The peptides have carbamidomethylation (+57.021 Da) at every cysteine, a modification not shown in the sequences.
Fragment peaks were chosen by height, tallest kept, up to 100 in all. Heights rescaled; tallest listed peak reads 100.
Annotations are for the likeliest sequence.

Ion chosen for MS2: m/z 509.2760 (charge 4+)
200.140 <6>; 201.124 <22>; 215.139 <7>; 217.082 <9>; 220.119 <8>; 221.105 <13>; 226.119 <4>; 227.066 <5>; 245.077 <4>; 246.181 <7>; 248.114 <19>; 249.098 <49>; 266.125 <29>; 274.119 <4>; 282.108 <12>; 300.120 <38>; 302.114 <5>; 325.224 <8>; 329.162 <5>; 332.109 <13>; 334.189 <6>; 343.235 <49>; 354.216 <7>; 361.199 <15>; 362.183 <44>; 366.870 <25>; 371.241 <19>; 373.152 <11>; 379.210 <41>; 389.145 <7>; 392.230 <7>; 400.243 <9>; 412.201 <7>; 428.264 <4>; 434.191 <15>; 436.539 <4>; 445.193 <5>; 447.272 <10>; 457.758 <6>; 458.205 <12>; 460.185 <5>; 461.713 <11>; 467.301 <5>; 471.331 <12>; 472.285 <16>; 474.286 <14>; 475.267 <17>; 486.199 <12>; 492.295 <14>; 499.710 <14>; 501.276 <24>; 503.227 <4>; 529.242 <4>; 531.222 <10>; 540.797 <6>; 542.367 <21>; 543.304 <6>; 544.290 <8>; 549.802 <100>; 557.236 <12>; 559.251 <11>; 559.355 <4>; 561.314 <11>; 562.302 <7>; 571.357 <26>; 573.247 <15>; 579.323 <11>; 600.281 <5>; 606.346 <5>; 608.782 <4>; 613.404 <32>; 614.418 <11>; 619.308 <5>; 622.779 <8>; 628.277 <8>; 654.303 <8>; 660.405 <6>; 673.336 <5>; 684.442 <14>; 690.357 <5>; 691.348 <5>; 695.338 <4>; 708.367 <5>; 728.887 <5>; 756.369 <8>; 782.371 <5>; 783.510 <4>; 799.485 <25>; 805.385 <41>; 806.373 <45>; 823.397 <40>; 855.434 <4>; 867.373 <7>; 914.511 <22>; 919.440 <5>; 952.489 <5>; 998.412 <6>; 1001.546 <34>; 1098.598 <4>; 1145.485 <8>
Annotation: y2 at 246.181, y3 at 343.235, y4 at 471.331, y5 at 542.367, y6 at 613.404, y7 at 799.485, y7++ at 400.243, y8 at 914.511, y8++ at 457.758, y9 at 1001.546, y9++ at 501.276, y10 at 1098.598, y10++ at 549.802, y10+++ at 366.870, y11++ at 606.346, b2 at 266.125, b3 at 379.210, b4 at 492.295, b5 at 579.323, b6 at 708.367, b7 at 823.397, b7++ at 412.201, b14++ at 782.371, y3-H2O at 325.224, y10-H2O++ at 540.797, b2-H2O at 248.114, b2-NH3 at 249.098, b3-H2O at 361.199, b3-NH3 at 362.183, b4-H2O at 474.286, b4-NH3 at 475.267, b5-H2O at 561.314, b5-NH3 at 562.302, b6-H2O at 690.357, b6-NH3 at 691.348, b7-H2O at 805.385, b7-NH3 at 806.373, int AK at 200.140, int LS at 201.124, int SE at 217.082, int ED-H2O at 227.066, int ED at 245.077, int DW-CO at 274.119, int PSD-H2O at 282.108, int PSD at 300.120, int DW at 302.114, int WAA at 329.162, int SED at 332.109, int DWA at 373.152, int SDW at 389.145, int LSED at 445.193, int SDWA at 460.185, int PSDW at 486.199, int PSDWA at 557.236, int PSDWAA at 628.277
Candidate peptides: {"QHLLSEDLPSDWAAKPVK": 0.99}
PTMs: none; Molecular formula: C92H144N24O28; Calculated monoisotopic mass: 2033.0582 Da; Precursor error: +8.2 ppm; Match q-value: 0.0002; Source protein: Protein disulfide-isomerase (LOC113521201, A0A6J1X7G6); Location: 352-369; Organism: Galleria mellonella; Residues whose order the peaks leave open: Q1-H2, V17-K18

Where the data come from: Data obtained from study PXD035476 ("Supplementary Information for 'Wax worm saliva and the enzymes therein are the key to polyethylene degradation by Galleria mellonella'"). Sampled organism(s): Galleria mellonella. The sample: material: saliva; time: larva; medium: beeswax. Digest: trypsin. Recorded on Q Exactive HF.